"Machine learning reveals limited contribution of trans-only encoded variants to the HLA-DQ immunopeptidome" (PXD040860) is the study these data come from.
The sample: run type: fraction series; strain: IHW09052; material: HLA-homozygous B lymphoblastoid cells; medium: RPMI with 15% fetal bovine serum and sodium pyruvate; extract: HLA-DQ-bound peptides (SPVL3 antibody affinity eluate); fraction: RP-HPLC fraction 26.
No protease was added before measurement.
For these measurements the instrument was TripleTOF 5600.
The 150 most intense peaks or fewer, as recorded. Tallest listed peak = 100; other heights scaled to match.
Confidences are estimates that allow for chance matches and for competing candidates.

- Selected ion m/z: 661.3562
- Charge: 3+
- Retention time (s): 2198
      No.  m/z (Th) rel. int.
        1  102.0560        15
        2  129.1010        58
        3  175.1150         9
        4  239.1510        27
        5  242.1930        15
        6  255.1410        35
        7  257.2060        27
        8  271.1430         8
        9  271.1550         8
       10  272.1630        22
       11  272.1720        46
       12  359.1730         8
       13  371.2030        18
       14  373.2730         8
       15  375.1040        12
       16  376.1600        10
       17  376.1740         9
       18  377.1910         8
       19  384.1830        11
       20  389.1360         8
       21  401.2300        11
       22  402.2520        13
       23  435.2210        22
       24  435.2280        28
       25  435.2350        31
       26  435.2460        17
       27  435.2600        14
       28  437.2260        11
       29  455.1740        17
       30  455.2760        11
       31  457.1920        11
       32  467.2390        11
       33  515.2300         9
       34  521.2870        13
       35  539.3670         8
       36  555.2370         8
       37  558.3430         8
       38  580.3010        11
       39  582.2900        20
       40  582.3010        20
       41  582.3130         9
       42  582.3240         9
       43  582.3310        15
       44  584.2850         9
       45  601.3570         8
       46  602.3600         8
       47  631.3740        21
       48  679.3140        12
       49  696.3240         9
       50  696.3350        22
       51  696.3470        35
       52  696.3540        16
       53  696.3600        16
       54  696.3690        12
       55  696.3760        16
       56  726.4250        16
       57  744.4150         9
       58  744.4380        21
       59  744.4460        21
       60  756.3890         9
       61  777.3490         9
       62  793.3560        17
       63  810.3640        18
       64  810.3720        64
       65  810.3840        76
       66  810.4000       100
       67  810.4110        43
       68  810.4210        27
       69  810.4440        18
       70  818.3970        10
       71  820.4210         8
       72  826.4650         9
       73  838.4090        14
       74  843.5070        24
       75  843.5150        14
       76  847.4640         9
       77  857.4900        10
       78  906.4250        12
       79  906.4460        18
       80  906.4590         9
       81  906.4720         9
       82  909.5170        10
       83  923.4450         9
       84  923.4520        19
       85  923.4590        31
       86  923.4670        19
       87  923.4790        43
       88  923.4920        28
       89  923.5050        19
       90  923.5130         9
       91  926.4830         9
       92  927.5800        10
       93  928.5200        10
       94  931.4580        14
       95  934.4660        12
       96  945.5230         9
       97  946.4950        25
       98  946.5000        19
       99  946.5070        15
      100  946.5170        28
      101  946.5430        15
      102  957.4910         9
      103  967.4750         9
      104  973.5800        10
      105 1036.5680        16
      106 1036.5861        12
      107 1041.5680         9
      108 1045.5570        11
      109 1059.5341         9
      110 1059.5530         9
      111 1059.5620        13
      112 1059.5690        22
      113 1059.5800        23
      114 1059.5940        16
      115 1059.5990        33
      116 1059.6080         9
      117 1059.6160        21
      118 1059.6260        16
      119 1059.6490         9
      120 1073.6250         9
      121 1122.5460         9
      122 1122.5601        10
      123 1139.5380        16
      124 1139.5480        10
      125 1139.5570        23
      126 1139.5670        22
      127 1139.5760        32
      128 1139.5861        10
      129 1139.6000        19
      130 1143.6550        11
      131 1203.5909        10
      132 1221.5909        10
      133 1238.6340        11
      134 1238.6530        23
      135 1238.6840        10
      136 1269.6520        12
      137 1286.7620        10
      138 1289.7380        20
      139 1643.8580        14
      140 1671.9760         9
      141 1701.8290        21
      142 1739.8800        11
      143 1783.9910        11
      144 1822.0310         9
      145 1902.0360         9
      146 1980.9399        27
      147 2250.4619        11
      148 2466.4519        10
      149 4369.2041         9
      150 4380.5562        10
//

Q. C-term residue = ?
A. That is arginine (R).

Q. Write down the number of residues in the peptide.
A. 18 residues in total.

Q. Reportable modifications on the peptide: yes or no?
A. None.

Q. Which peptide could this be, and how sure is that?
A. LKSGTASVVCLLNNFYPR
Confidence in the match: confident, 99%
Other candidates: -

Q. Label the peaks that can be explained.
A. 175.1150 y1+, 272.1720 y2+, 435.2350 y3+, 582.3010 y4+, 696.3470 y5+, 810.3840 y6+, 923.4790 y7+, 1036.5680 y8+, 1139.5670 y9+, 1238.6340 y10+, 242.1930 b2+, 558.3430 b6+, 744.4380 b8+, 843.5070 b9+, 946.5000 b10+, 1059.5800 b11+, 255.1410 y2-NH3+, 679.3140 y5-NH3+, 793.3560 y6-NH3+, 906.4460 y7-NH3+, 1122.5601 y9-NH3+, 1221.5909 y10-NH3+, 818.3970 y15-H2O++, 926.4830 y17-NH3++, 271.1550 b6-NH3++, 726.4250 b8-H2O+, 826.4650 b9-NH3+, 928.5200 b10-H2O+, 1041.5680 b11-H2O+, 521.2870 b11-H2O++, 1269.6520 b13-NH3+, 376.1600 int. NNF

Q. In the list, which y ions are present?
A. y1, y2, y3, y4, y5, y6, y7, y8, y9 and y10.